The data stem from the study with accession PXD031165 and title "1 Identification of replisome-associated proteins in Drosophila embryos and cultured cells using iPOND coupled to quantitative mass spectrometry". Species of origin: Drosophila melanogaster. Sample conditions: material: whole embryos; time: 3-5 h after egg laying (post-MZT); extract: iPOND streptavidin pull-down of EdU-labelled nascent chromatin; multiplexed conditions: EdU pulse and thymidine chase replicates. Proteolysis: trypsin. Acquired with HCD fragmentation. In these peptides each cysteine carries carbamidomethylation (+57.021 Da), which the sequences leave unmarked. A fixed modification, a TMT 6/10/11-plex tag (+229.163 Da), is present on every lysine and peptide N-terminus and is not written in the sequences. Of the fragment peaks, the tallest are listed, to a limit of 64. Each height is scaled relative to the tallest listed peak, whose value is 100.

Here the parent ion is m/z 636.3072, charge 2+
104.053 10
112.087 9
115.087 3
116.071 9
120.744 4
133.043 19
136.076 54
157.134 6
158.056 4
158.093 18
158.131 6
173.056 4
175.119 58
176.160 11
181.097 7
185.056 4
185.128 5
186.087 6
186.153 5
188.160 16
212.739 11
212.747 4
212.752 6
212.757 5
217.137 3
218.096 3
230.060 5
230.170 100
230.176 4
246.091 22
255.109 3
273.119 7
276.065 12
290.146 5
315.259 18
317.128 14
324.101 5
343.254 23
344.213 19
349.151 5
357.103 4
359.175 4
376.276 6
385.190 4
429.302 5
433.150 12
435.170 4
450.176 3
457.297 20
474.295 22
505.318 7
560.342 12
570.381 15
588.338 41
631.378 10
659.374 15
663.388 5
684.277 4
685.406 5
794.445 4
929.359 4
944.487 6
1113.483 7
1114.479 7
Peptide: LMNAYCDR - confident
Mods: only the fixed ones; Calculated monoisotopic mass: 1270.6001 Da; Error: -0.2 ppm; Explained intensity: 67%; Bonds covered: 7 of 7; Source protein: Small ubiquitin-related modifier (Sumo, O97102); Residues: 38-45; Order not fixed by the main ion series: none
Annotation:
104.053	immonium M
112.087	immonium R-NH3
133.043	immonium C(cam)
136.076	immonium Y
158.093	y1-NH3
175.119	y1
186.087	NA internal
218.096	MN-CO internal
230.170	whole tag
246.091	MN internal
273.119	y2-NH3
276.065	CD internal
290.146	y2
315.259	a1
317.128	MNA internal
324.101	YC internal
343.254	b1
349.151	NAY internal
433.150	y3-NH3
450.176	y3
474.295	b2
560.342	a3
588.338	b3
631.378	a4
659.374	b4
684.277	y5
929.359	y7